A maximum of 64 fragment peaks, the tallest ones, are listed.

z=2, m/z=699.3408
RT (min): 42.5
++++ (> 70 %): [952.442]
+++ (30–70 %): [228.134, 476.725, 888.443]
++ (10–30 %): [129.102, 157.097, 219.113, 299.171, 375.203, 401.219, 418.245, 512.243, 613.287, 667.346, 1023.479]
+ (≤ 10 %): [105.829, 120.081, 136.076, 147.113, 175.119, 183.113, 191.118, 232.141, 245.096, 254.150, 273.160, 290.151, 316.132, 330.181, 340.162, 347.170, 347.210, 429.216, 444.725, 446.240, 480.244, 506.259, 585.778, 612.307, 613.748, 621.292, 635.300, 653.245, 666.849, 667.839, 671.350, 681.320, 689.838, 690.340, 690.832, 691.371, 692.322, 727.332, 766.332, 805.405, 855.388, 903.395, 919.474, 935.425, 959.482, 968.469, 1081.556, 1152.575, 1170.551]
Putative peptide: GVAFAPGANPM(+15.99)HGR
Est. probability: 99%
Theoretical neutral mass: 1396.6670 Da
Precursor mass error: +0.0 ppm
Matched intensity: 74%
Bonds covered: 9 of 13
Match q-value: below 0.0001
Order not shown by the fragments: G1-V2, G7-A8, P10-H12
Explained peaks: y(1) 175.12, y(2) 232.14, y(5) 613.29, y(6) 727.33, y(8) 855.39, y(9) 952.44, y(9) 2+ 476.73, y(10) 1023.48, y(10) 2+ 512.24, y(11) 1170.55, y(11) 2+ 585.78, y(12) 2+ 621.29, b(2) 157.10, b(3) 228.13, b(4) 375.20, b(5) 446.24, b(8) 671.35, y(9)-CH4SO 888.44, y(9)-CH4SO 2+ 444.73, y(10)-CH4SO 959.48, y(10)-CH4SO 2+ 480.24, a(2) 129.10, a(4) 347.21, a(5) 418.25, parent-CH4SO 2+ 667.35, parent-H2O 2+ 690.34, parent-NH3 2+ 690.83, int. AF-CO 191.12, int. AF 219.11, int. AFA 290.15, int. PGAN 340.16, immonium F 120.08
Probable co-eluting peptide: M(+15.99)PALYIADGHHR (2+), giving b(2) 245.10, b(3) 316.13, b(4) 429.22, y(4) 506.26, y(6) 692.32, y(7) 805.41, y(8) 968.47, y(9) 1081.56

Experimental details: Protease for the digest: trypsin. Measured on Orbitrap Exploris 480 (HCD).